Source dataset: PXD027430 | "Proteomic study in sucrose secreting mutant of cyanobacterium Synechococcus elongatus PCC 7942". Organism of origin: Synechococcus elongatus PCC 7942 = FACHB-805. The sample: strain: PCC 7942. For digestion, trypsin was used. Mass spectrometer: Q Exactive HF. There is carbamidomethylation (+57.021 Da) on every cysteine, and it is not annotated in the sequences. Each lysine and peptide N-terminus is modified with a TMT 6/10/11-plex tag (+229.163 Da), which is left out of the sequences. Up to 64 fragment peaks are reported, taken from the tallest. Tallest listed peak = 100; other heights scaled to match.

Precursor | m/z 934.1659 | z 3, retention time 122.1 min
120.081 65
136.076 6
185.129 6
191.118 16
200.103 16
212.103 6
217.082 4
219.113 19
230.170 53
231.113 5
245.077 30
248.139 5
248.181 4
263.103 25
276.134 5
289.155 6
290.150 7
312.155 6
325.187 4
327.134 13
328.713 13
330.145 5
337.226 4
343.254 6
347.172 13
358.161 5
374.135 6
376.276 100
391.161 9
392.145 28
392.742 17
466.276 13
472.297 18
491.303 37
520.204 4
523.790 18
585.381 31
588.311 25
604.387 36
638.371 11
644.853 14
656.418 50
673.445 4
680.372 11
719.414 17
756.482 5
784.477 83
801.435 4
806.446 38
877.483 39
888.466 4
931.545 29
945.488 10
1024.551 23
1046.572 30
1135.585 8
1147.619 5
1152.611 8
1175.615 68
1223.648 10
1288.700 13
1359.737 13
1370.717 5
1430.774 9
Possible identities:
1. LELAQFDELAAFAQFASDLDK 0.99
Modifications: only the fixed ones | Theoretical neutral mass: 2799.4737 Da | Share of listed intensity explained: 83% | Bonds covered: 20 of 20 | Stretches of unproven order: none
Peak labels:
* 376.276 = y1
* 491.303 = y2
* 604.387 = y3
* 719.414 = y4
* 806.446 = y5
* 877.483 = y6
* 1024.551 = y7
* 1152.611 = y8
* 1223.648 = y9
* 1370.717 = y10
* 343.254 = b1
* 472.297 = b2
* 585.381 = b3
* 656.418 = b4
* 784.477 = b5
* 931.545 = b6
* 1046.572 = b7
* 1175.615 = b8
* 1288.700 = b9
* 1359.737 = b10
* 1430.774 = b11
* 1135.585 = y8-NH3
* 756.482 = a5
* 1147.619 = a8
* 185.129 = internal LA
* 191.118 = internal AF-CO
* 200.103 = internal AQ
* 217.082 = internal DE-CO
* 219.113 = internal AF
* 245.077 = internal DE
* 248.139 = internal QF-CO
* 263.103 = internal FD
* 276.134 = internal QF
* 290.150 = internal AAF
* 347.172 = internal AQF
* 358.161 = internal DEL
* 374.135 = internal FDE-H2O
* 391.161 = internal QFD
* 392.145 = internal FDE
* 520.204 = internal QFDE
* 120.081 = F immonium
* 230.170 = tag ion